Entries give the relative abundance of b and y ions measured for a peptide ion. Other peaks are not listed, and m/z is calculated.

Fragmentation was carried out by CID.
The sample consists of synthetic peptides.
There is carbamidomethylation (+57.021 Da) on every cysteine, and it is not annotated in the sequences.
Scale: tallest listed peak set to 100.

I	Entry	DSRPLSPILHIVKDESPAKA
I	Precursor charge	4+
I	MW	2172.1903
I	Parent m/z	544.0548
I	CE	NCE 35
#1 218.150, 1 = y2
#2 228.614, 5 = b4 2+
#3 285.156, 2 = b5 2+
#4 328.672, 17 = b6 2+
#5 359.167, 13 = b3
#6 377.198, 3 = b7 2+
#7 386.240, 4 = y4
#8 398.887, 5 = y11 3+
#9 410.572, 2 = b11 3+
#10 423.222, 2 = y8 2+
#11 433.740, 2 = b8 2+
#12 436.582, 7 = y12 3+
#13 443.594, 2 = b12 3+
#14 456.220, 5 = b4
#15 472.756, 3 = y9 2+
#16 473.272, 13 = y5
#17 474.277, 4 = y13 3+
#18 486.293, 4 = b13 3+
#19 490.282, 5 = b9 2+
#20 506.628, 62 = y14 3+
#21 524.635, 12 = b14 3+
#22 529.298, 15 = y10 2+
#23 535.638, 13 = y15 3+
#24 558.812, 3 = b10 2+
#25 567.649, 5 = b15 3+
#26 569.304, 34 = b5
#27 596.660, 5 = b16 3+
#28 597.828, 22 = y11 2+
#29 602.314, 5 = y6
#30 605.684, 2 = y17 3+
#31 615.354, 6 = b11 2+
#32 629.011, 3 = b17 3+
#33 652.690, 5 = b18 3+
#34 654.370, 20 = y12 2+
#35 656.336, 34 = b6
#36 657.718, 13 = y18 3+
#37 664.888, 10 = b12 2+
#38 686.728, 3 = y19 3+
#39 695.388, 12 = b19 3+
#40 710.912, 11 = y13 2+
#41 717.341, 7 = y7
#42 728.935, 2 = b13 2+
#43 759.438, 100 = y14 2+
#44 786.449, 1 = b14 2+
#45 802.954, 37 = y15 2+
#46 845.436, 1 = y8
#47 859.496, 1 = y16 2+
#48 866.473, 5 = b8
#49 944.505, 1 = y9
#50 979.557, 2 = b9

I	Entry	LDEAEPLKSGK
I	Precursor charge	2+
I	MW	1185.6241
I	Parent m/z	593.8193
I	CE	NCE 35
#1 204.134, 2 = y2
#2 229.118, 13 = b2
#3 291.166, 12 = y3
#4 315.203, 2 = y6 2+
#5 358.161, 10 = b3
#6 415.243, 3 = y8 2+
#7 419.261, 5 = y4
#8 429.198, 10 = b4
#9 479.764, 57 = y9 2+
#10 532.345, 3 = y5
#11 537.277, 35 = y10 2+
#12 558.241, 17 = b5
#13 629.398, 100 = y6
#14 758.441, 27 = y7
#15 768.377, 4 = b7
#16 829.478, 32 = y8
#17 896.472, 3 = b8
#18 958.520, 14 = y9
#19 983.504, 3 = b9
#20 1040.526, 4 = b10
#21 1073.547, 3 = y10

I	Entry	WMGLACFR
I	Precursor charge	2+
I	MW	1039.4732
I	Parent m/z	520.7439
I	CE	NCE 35
#1 175.119, 1 = y1
#2 318.127, 22 = b2
#3 322.187, 3 = y2
#4 375.149, 5 = b3
#5 482.218, 8 = y3
#6 488.233, 19 = b4
#7 553.255, 26 = y4
#8 559.270, 3 = b5
#9 666.339, 5 = y5
#10 723.361, 100 = y6
#11 854.401, 6 = y7
#12 866.369, 1 = b7

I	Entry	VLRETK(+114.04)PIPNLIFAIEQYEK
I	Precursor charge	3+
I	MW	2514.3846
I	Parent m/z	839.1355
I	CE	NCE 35
#1 276.155, 1 = y2
#2 369.261, 8 = b3
#3 421.248, 5 = b6 2+
#4 439.219, 7 = y3
#5 469.775, 4 = b7 2+
#6 498.303, 4 = b4
#7 514.258, 1 = y8 2+
#8 526.317, 50 = b8 2+
#9 567.277, 19 = y4
#10 574.843, 5 = b9 2+
#11 599.351, 13 = b5
#12 627.342, 1 = y10 2+
#13 631.864, 11 = b10 2+
#14 684.364, 1 = y11 2+
#15 688.406, 47 = b11 2+
#16 696.320, 23 = y5
#17 732.890, 80 = y12 2+
#18 744.948, 53 = b12 2+
#19 789.432, 2 = y13 2+
#20 809.404, 33 = y6
#21 818.483, 12 = b13 2+
#22 841.489, 7 = b6
#23 854.001, 8 = b14 2+
#24 880.441, 39 = y7
#25 910.543, 18 = b15 2+
#26 938.542, 2 = b7
#27 959.028, 4 = y15 2+
#28 975.065, 14 = b16 2+
#29 1009.552, 2 = y16 2+
#30 1027.510, 100 = y8
#31 1039.094, 6 = b17 2+
#32 1051.626, 66 = b8
#33 1074.073, 1 = y17 2+
#34 1120.625, 13 = b18 2+
#35 1140.594, 35 = y9
#36 1148.679, 2 = b9
#37 1152.123, 2 = y18 2+
#38 1185.147, 13 = b19 2+
#39 1208.665, 2 = y19 2+
#40 1253.678, 10 = y10
#41 1262.722, 1 = b10
#42 1367.721, 3 = y11
#43 1375.806, 2 = b11
#44 1464.773, 31 = y12
#45 1674.910, 1 = y14

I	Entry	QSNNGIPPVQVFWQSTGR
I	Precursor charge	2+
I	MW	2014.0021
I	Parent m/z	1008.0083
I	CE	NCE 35
#1 420.220, 2 = y4
#2 548.279, 2 = y5
#3 614.289, 11 = b6
#4 701.367, 32 = y12 2+
#5 711.342, 1 = b7
#6 734.358, 4 = y6
#7 881.426, 6 = y7
#8 907.463, 2 = b9
#9 980.495, 3 = y8
#10 1108.553, 6 = y9
#11 1134.590, 2 = b11
#12 1304.675, 2 = y11
#13 1401.727, 100 = y12

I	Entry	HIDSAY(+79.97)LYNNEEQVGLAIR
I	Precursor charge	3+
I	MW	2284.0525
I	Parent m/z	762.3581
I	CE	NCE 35
#1 251.150, 1 = b2
#2 288.203, 20 = y2
#3 359.240, 52 = y3
#4 366.177, 2 = b3
#5 378.740, 2 = y7 2+
#6 384.142, 1 = b6 2+
#7 440.684, 3 = b7 2+
#8 443.261, 4 = y8 2+
#9 453.209, 2 = b4
#10 472.324, 16 = y4
#11 507.783, 2 = y9 2+
#12 522.215, 8 = b8 2+
#13 524.246, 2 = b5
#14 529.346, 99 = y5
#15 564.804, 9 = y10 2+
#16 579.237, 6 = b9 2+
#17 621.826, 18 = y11 2+
#18 628.414, 34 = y6
#19 636.258, 14 = b10 2+
#20 700.780, 45 = b11 2+
#21 703.357, 9 = y12 2+
#22 756.473, 12 = y7
#23 767.276, 5 = b6
#24 829.330, 20 = b13 2+
#25 878.864, 100 = b14 2+
#26 880.360, 69 = b7
#27 881.414, 15 = y14 2+
#28 885.515, 27 = y8
#29 907.375, 29 = b15 2+
#30 963.917, 74 = b16 2+
#31 999.436, 56 = b17 2+
#32 1014.558, 10 = y9
#33 1017.962, 2 = y17 2+
#34 1043.423, 33 = b8
#35 1055.978, 62 = b18 2+
#36 1074.504, 1 = y18 2+
#37 1128.601, 5 = y10
#38 1157.466, 10 = b9
#39 1242.644, 2 = y11
#40 1271.509, 3 = b10
#41 1400.552, 3 = b11
#42 1529.594, 2 = b12

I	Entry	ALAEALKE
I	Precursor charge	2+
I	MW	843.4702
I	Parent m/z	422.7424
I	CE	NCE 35
#1 148.060, 21 = y1
#2 185.128, 33 = b2
#3 256.166, 8 = b3
#4 276.155, 16 = y2
#5 330.682, 7 = y6 2+
#6 349.216, 7 = b7 2+
#7 385.208, 9 = b4
#8 387.224, 4 = y7 2+
#9 389.239, 10 = y3
#10 456.245, 8 = b5
#11 460.277, 15 = y4
#12 569.329, 33 = b6
#13 589.319, 20 = y5
#14 660.356, 100 = y6
#15 697.424, 40 = b7
#16 773.440, 1 = y7

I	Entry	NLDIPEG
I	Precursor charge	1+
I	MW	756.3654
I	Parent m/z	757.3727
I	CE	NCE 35
#1 228.134, 17 = b2
#2 302.135, 100 = y3
#3 343.161, 45 = b3
#4 415.219, 7 = y4
#5 456.245, 90 = b4
#6 530.246, 5 = y5
#7 553.298, 4 = b5
#8 643.330, 2 = y6
#9 682.341, 5 = b6

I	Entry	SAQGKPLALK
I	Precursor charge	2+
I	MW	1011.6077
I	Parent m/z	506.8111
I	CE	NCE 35
#1 147.113, 4 = y1
#2 159.076, 8 = b2
#3 260.197, 11 = y2
#4 285.156, 3 = b6 2+
#5 287.135, 5 = b3
#6 331.234, 9 = y3
#7 344.156, 9 = b4
#8 427.777, 74 = y8 2+
#9 444.318, 1 = y4
#10 463.295, 31 = y9 2+
#11 472.251, 5 = b5
#12 541.371, 72 = y5
#13 669.466, 12 = y6
#14 682.388, 7 = b7
#15 726.487, 100 = y7
#16 753.425, 22 = b8
#17 854.546, 15 = y8
#18 866.509, 41 = b9

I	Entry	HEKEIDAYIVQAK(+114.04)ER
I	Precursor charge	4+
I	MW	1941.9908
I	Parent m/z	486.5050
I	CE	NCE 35
#1 175.119, 8 = y1
#2 182.771, 2 = y3 3+
#3 213.115, 3 = b5 3+
#4 249.137, 2 = y5 3+
#5 251.457, 2 = b6 3+
#6 262.627, 1 = b4 2+
#7 267.109, 2 = b2
#8 273.653, 4 = y3 2+
#9 275.136, 2 = b7 3+
#10 304.162, 20 = y2
#11 309.172, 14 = y4 2+
#12 319.169, 2 = b5 2+
#13 319.854, 2 = y7 3+
#14 329.491, 2 = b8 3+
#15 367.185, 4 = b9 3+
#16 373.201, 9 = y5 2+
#17 374.208, 4 = y8 3+
#18 376.682, 11 = b6 2+
#19 395.204, 4 = b3
#20 397.888, 4 = y9 3+
#21 400.208, 13 = b10 3+
#22 412.201, 5 = b7 2+
#23 422.735, 10 = y6 2+
#24 436.230, 7 = y10 3+
#25 442.894, 18 = b11 3+
#26 466.574, 24 = b12 3+
#27 473.925, 21 = y11 3+
#28 479.277, 3 = y7 2+
#29 493.733, 21 = b8 2+
#30 516.939, 4 = y12 3+
#31 524.246, 3 = b4
#32 546.299, 35 = y3
#33 547.286, 14 = b13 3+
#34 550.275, 100 = b9 2+
#35 559.637, 2 = y13 3+
#36 560.809, 6 = y8 2+
#37 590.300, 6 = b14 3+
#38 596.328, 9 = y9 2+
#39 599.809, 37 = b10 2+
#40 602.651, 11 = y14 3+
#41 617.337, 71 = y4
#42 637.330, 15 = b5
#43 653.841, 5 = y10 2+
#44 663.838, 26 = b11 2+
#45 699.357, 8 = b12 2+
#46 710.383, 2 = y11 2+
#47 745.395, 26 = y5
#48 752.357, 5 = b6
#49 774.904, 1 = y12 2+
#50 823.394, 1 = b7
#51 844.464, 2 = y6
#52 986.458, 3 = b8